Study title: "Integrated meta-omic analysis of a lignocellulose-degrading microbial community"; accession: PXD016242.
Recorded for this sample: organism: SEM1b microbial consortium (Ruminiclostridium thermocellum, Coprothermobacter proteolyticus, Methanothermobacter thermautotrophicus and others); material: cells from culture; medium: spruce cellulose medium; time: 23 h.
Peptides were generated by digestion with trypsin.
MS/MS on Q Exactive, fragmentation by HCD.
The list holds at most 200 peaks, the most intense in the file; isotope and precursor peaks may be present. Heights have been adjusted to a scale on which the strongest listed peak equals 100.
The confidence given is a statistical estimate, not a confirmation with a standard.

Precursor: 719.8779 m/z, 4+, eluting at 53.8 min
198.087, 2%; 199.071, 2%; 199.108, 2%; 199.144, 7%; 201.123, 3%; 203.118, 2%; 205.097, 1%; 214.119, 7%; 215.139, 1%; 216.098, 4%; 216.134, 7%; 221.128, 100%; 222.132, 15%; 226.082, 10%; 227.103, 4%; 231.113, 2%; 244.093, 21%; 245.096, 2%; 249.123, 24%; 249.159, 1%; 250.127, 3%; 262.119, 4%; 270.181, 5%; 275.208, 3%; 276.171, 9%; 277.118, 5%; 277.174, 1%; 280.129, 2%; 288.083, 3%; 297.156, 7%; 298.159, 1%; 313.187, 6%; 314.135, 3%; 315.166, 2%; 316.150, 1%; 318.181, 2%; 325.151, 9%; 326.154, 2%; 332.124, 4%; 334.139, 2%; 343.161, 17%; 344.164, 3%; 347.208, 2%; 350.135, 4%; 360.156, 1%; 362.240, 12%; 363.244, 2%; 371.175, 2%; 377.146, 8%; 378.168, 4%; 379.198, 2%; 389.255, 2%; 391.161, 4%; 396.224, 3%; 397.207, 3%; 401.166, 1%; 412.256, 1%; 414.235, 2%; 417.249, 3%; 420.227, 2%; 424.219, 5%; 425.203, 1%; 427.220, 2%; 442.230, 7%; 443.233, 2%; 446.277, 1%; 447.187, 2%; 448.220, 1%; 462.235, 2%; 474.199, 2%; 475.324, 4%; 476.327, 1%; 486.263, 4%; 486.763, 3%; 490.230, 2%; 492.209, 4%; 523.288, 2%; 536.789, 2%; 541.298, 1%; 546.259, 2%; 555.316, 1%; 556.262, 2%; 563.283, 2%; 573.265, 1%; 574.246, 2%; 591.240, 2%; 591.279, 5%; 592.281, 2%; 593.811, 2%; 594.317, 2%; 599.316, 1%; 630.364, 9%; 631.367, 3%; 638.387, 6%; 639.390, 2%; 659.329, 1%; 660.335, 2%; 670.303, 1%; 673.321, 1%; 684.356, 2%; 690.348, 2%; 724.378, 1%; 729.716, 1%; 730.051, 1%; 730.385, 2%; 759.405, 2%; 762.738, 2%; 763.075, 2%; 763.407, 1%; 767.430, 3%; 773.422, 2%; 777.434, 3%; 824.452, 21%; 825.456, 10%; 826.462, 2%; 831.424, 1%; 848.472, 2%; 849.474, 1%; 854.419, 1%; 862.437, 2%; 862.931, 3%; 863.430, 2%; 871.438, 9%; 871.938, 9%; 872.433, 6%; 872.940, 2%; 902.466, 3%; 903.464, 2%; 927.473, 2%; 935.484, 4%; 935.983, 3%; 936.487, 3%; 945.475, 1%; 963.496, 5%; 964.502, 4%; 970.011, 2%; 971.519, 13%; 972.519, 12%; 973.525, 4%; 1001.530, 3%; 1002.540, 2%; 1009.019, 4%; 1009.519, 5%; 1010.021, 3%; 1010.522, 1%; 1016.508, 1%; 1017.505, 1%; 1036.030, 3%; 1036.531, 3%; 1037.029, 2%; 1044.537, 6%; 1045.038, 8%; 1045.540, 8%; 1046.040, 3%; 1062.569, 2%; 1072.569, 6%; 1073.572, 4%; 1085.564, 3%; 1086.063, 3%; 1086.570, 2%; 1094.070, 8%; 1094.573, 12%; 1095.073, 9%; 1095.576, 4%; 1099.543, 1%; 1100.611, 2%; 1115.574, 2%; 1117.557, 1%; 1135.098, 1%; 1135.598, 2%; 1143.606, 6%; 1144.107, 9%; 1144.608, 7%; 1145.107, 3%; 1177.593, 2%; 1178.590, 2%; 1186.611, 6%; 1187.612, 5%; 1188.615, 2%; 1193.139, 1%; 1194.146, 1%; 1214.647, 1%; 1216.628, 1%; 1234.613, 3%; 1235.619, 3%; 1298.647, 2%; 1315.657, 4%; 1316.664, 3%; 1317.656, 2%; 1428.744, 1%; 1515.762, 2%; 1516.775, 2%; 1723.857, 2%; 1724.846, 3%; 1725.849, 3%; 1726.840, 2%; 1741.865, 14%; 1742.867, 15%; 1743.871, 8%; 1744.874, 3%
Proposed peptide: TFENVVVAFKPESLENTFGEYISKK
Est. probability: 99%
Modified residues: none; Chemical formula: C133H202N30O41; Precursor error: +6.3 ppm; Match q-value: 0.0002; Observed mass: 2875.482 Da; Order not shown by the fragments: T1-F2, P11-E12
Ions assigned: a2 = 221.128, b2 = 249.123, y7 = 824.452, internal EN = 244.093, internal ENV = 343.161, a2 iso1 = 222.132, y15 iso1 = 1742.867, y15 = 1741.865, y8 = 971.519, y19(2+) iso1 = 1094.573, y3 = 362.240, y8 iso1 = 972.519, internal EN-H2O = 226.082, y7 iso1 = 825.456, y15(2+) = 871.438, internal FK = 276.171, y15(2+) iso1 = 871.938, y19(2+) iso2 = 1095.073, internal ENV-H2O = 325.151, y20(2+) iso1 = 1144.107, y18(2+) iso1 = 1045.038, y15 iso2 = 1743.871, y19(2+) = 1094.070, y18(2+) iso2 = 1045.540, internal VV = 199.144, internal NV = 214.119, internal ENVV = 442.230, y20(2+) iso2 = 1144.608, internal SK = 216.134, y18(2+) = 1044.537, internal NVV = 313.187, y5 = 638.387, y15(2+) iso2 = 872.433, y20(2+) = 1143.606, y9 = 1072.569, y10 = 1186.611, b5 = 591.279, internal VVA = 270.181, y10 iso1 = 1187.612, y17(2+) iso1 = 1009.519, internal FE = 277.118, y4 = 475.324, y19(2+) iso3 = 1095.576, internal FEN = 391.161, y9 iso1 = 1073.572, b4 = 492.209, internal GEY-H2O = 332.124, y11 = 1315.657, y16(2+) = 935.484, y8(2+) = 486.263, b3 = 378.168, internal NT = 216.098, internal GEY = 350.135, y17(2+) = 1009.019, y8 iso2 = 973.525, internal PE = 227.103, y20(2+) iso3 = 1145.107, y8(2+) iso1 = 486.763, y2 = 275.208, y16(2+) iso1 = 935.983, internal SL = 201.123, y17(2+) iso2 = 1010.021, y15-NH3 = 1724.846, y19-NH3(2+) iso1 = 1086.063, b2 iso1 = 250.127, y15-NH3 iso1 = 1725.849, y15 iso3 = 1744.874, y19-NH3(2+) = 1085.564, internal ENV iso1 = 344.164, y6 = 767.430, y18(2+) iso3 = 1046.040, y15-NH3(2+) = 862.931, y18-NH3(2+) = 1036.030, y16(2+) iso2 = 936.487, internal PES = 314.135, y11 iso1 = 1316.664, internal VVAF = 417.249, y18-NH3(2+) iso1 = 1036.531, internal PESLE = 556.262, y15(2+) iso3 = 872.940, y3 iso1 = 363.244, y7 iso2 = 826.462, internal FENV = 490.230, y5 iso1 = 639.390, internal VAF = 318.181, internal NT-H2O = 198.087, y18-NH3(2+) iso2 = 1037.029, a5 = 563.283, y13 iso1 = 1516.775, y15-NH3(2+) iso1 = 863.430, y19-NH3(2+) iso2 = 1086.570, internal PE-CO = 199.108, b6 = 690.348, internal EN iso1 = 245.096, y20(3+) = 762.738, b2-H2O = 231.113, y20-NH3(2+) iso1 = 1135.598, y15-NH3 iso2 = 1726.840, y10 iso2 = 1188.615, internal FGE = 334.139, b5-NH3 = 574.246, internal AFK = 347.208, y9(2+) = 536.789, y10(2+) = 593.811, b5 iso1 = 592.281, b4-H2O = 474.199, internal ENV-H2O iso1 = 326.154, y20(3+) iso1 = 763.075, internal PESL = 427.220, internal ENVV iso1 = 443.233, y15-H2O = 1723.857, y11 iso2 = 1317.656, y10(2+) iso1 = 594.317, y19(3+) iso2 = 730.385, y15-H2O(2+) = 862.437, y13 = 1515.762, b11-H2O = 1214.647, b6-NH3 = 673.321, y19(3+) = 729.716, internal FK iso1 = 277.174, internal PESLEN = 670.303, b3-H2O = 360.156, internal NVVV = 412.256, y20(3+) iso2 = 763.407, y17(2+) iso3 = 1010.522, y20-NH3(2+) = 1135.098, b5-H2O = 573.265, internal FG = 205.097, y21(2+) = 1193.139, y19(3+) iso1 = 730.051, y12 = 1428.744, y4 iso1 = 476.327, internal VAFK = 446.277